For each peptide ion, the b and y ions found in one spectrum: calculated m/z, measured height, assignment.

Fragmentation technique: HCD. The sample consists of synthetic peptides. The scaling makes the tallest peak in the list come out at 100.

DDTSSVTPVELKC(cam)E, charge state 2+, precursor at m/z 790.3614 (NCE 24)
1248.614 (6) = y_11
1161.582 (12) = y_10
1144.537 (5) = b_11
1074.550 (13) = y_9
1031.453 (4) = b_10
975.482 (67) = y_8
902.410 (4) = b_9
874.434 (100) = y_7
803.342 (1) = b_8
777.381 (3) = y_6
716.835 (3) = b_13^2+
706.289 (29) = b_7
678.313 (20) = y_5
675.334 (6) = y_12^2+
624.811 (1) = y_11^2+
605.241 (12) = b_6
549.270 (19) = y_4
506.173 (6) = b_5
488.244 (1) = y_8^2+
437.721 (2) = y_7^2+
436.186 (31) = y_3
419.141 (5) = b_4
332.109 (12) = b_3
308.091 (21) = y_2
231.061 (7) = b_2
148.060 (2) = y_1

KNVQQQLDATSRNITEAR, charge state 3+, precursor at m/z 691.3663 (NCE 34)
972.498 (97) = y_17^2+
954.500 (8) = b_8
915.477 (80) = y_16^2+
865.943 (63) = y_15^2+
801.913 (37) = y_14^2+
737.884 (30) = y_13^2+
726.389 (10) = b_6
703.373 (17) = y_6
673.855 (33) = y_12^2+
617.313 (15) = y_11^2+
559.799 (100) = y_10^2+
342.214 (12) = b_3
246.156 (63) = y_2
243.145 (10) = b_2
175.119 (83) = y_1

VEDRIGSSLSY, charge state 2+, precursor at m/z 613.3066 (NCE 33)
1126.537 (7) = y_10
1044.532 (31) = b_10
997.495 (16) = y_9
957.500 (63) = b_9
882.468 (4) = y_8
844.416 (72) = b_8
757.384 (13) = b_7
670.352 (7) = b_6
613.330 (19) = b_5
522.770 (8) = b_10^2+
500.246 (16) = b_4
422.712 (4) = b_8^2+
382.197 (2) = y_3
379.196 (1) = b_7^2+
344.145 (1) = b_3
269.113 (100) = y_2
229.118 (10) = b_2
182.081 (98) = y_1

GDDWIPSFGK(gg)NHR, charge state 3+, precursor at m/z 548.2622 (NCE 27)
1056.533 (7) = y_8
959.481 (3) = y_7
872.449 (2) = y_6
735.865 (6) = y_11^2+
725.380 (3) = y_5
678.352 (4) = y_10^2+
668.359 (3) = y_4
587.246 (3) = b_5
585.312 (25) = y_9^2+
528.770 (100) = y_8^2+
480.244 (4) = y_7^2+
474.162 (6) = b_4
436.728 (3) = y_6^2+
288.083 (5) = b_3
175.119 (1) = y_1
173.056 (5) = b_2

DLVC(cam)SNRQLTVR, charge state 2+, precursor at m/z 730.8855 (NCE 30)
1286.652 (12) = b_11
1187.584 (6) = b_10
1086.536 (3) = b_9
973.452 (3) = b_8
845.393 (3) = b_7
673.372 (100) = y_11^2+
616.830 (4) = y_10^2+
616.378 (5) = y_5
594.296 (1) = b_10^2+
488.319 (3) = y_4
487.281 (3) = y_8^2+
375.235 (5) = y_3
328.187 (5) = b_3
274.187 (3) = y_2
229.118 (20) = b_2
175.119 (22) = y_1

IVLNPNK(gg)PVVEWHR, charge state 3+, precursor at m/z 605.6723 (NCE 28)
1375.723 (4) = y_10
1164.627 (3) = y_8
922.489 (44) = y_7
851.463 (5) = y_13^2+
825.437 (3) = y_6
801.929 (26) = y_12^2+
745.387 (18) = y_11^2+
726.368 (12) = y_5
688.365 (100) = y_10^2+
639.839 (3) = y_9^2+
627.300 (11) = y_4
582.817 (4) = y_8^2+
545.324 (1) = b_9^2+
498.257 (8) = y_3
461.748 (4) = y_7^2+
440.287 (4) = b_4
326.244 (6) = b_3
312.178 (2) = y_2
213.160 (36) = b_2
175.119 (8) = y_1

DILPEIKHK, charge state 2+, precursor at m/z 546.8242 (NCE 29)
946.536 (3) = b_8
864.530 (16) = y_7
751.446 (100) = y_6
654.393 (6) = y_5
489.311 (10) = y_8^2+
432.769 (37) = y_7^2+
376.227 (42) = y_6^2+
342.202 (14) = b_3
284.172 (5) = y_2
229.118 (71) = b_2
147.113 (34) = y_1

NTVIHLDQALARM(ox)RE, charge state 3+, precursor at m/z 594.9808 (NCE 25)
834.946 (3) = y_14^2+
793.420 (4) = b_7
784.422 (49) = y_13^2+
740.390 (3) = b_13^2+
734.888 (100) = y_12^2+
678.335 (97) = y_5
609.817 (32) = y_10^2+
565.309 (8) = b_5
553.275 (13) = y_9^2+
496.762 (2) = b_9^2+
495.761 (19) = y_8^2+
428.250 (10) = b_4
315.166 (33) = b_3
216.098 (38) = b_2
148.060 (3) = y_1

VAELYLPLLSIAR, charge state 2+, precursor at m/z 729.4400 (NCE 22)
1287.767 (2) = y_11
1158.724 (7) = y_10
1045.641 (32) = y_9
1012.608 (3) = b_9
899.524 (1) = b_8
882.577 (36) = y_8
769.493 (100) = y_7
689.387 (44) = b_6
679.906 (2) = y_12^2+
644.387 (8) = y_11^2+
579.866 (1) = y_10^2+
576.303 (25) = b_5
559.356 (2) = y_5
446.272 (7) = y_4
413.239 (18) = b_4
385.250 (6) = y_7^2+
359.240 (2) = y_3
300.155 (19) = b_3
246.156 (1) = y_2
175.119 (1) = y_1
171.113 (7) = b_2

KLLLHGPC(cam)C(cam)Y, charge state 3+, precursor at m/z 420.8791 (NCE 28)
919.518 (4) = b_8
662.435 (6) = b_6
605.413 (11) = b_5
540.278 (45) = b_9^2+
468.354 (6) = b_4
460.263 (100) = b_8^2+
380.247 (13) = b_7^2+
355.270 (4) = b_3
342.112 (19) = y_2
331.721 (8) = b_6^2+
303.210 (2) = b_5^2+
242.186 (5) = b_2
182.081 (89) = y_1

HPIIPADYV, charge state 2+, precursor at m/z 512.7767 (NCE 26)
907.467 (42) = b_8
744.404 (100) = b_7
629.377 (8) = b_6
564.266 (7) = y_5
461.287 (31) = b_4
372.706 (2) = b_7^2+
348.203 (2) = b_3
315.192 (2) = b_6^2+
281.150 (24) = y_2
279.674 (4) = b_5^2+
235.119 (6) = b_2
118.086 (25) = y_1

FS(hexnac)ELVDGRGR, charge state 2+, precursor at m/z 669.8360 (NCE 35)
772.442 (7) = y_7
560.290 (17) = y_5
451.246 (7) = y_8^2+
445.263 (100) = y_4
386.725 (28) = y_7^2+
175.119 (9) = y_1

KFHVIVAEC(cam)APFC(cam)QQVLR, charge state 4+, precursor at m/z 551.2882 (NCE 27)
1155.598 (9) = b_10
1047.540 (34) = y_8
950.488 (20) = y_7
924.530 (9) = b_8
844.408 (4) = b_14^2+
803.419 (68) = y_6
795.488 (9) = b_7
780.379 (17) = b_13^2+
724.450 (9) = b_6
700.363 (29) = b_12^2+
643.389 (68) = y_5
626.829 (30) = b_11^2+
625.382 (14) = b_5
578.303 (100) = b_10^2+
559.792 (6) = y_9^2+
542.784 (53) = b_9^2+
524.274 (64) = y_8^2+
515.330 (53) = y_4
512.298 (11) = b_4
475.747 (5) = y_7^2+
467.245 (5) = b_12^3+
462.769 (26) = b_8^2+
418.222 (8) = b_11^3+
413.230 (6) = b_3
402.213 (11) = y_6^2+
398.247 (14) = b_7^2+
387.271 (38) = y_3
362.729 (4) = b_6^2+
313.195 (12) = b_5^2+
288.203 (24) = y_2
175.119 (19) = y_1